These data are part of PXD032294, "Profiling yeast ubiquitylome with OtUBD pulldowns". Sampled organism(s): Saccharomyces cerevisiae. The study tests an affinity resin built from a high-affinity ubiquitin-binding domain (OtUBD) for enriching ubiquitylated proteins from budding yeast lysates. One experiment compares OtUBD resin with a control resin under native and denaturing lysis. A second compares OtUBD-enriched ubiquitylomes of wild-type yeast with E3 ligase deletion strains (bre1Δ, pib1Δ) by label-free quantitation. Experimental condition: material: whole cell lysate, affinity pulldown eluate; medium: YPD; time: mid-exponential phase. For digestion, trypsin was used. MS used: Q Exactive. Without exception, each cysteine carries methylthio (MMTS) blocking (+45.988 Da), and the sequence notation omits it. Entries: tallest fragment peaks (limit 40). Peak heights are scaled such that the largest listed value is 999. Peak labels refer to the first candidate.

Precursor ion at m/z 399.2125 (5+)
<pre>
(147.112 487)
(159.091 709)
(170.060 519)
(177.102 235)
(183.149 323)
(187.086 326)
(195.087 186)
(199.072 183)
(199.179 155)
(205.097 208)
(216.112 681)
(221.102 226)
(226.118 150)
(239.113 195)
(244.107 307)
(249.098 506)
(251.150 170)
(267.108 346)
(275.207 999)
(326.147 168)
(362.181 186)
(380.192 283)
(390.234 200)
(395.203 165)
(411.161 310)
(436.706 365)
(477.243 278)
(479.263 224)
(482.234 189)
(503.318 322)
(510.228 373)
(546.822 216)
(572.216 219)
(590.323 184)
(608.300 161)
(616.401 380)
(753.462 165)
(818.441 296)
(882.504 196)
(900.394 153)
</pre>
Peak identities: y2 275.207 | W immonium 159.091 | y1 147.112 | y5 616.401 | b2-H2O 187.086 | y4 503.318 | internal-DTHG 411.161 | internal-IEH 380.192 | internal-PIEH 477.243 | a2 177.102 | internal-HIID 479.263 | y9 2+ 546.822 | b2 205.097 | y3 390.234 | y7 882.504 | internal-IEH-H2O 362.181 | y6 753.462 | internal-THGV 395.203 | b8 900.394
Top hit: FGWDTHGVPIEHIIDKK
How sure: near certain, 99%
Modifications: none
Formula: C93H138N24O25
Precursor mass error: -0.2 ppm
Intensity explained: 51%
Bond coverage: 9 of 16
Species: Saccharomyces cerevisiae
Observed mass: 1991.026 Da
Order taken from the database: F1-G2, W3-V8, P9-I10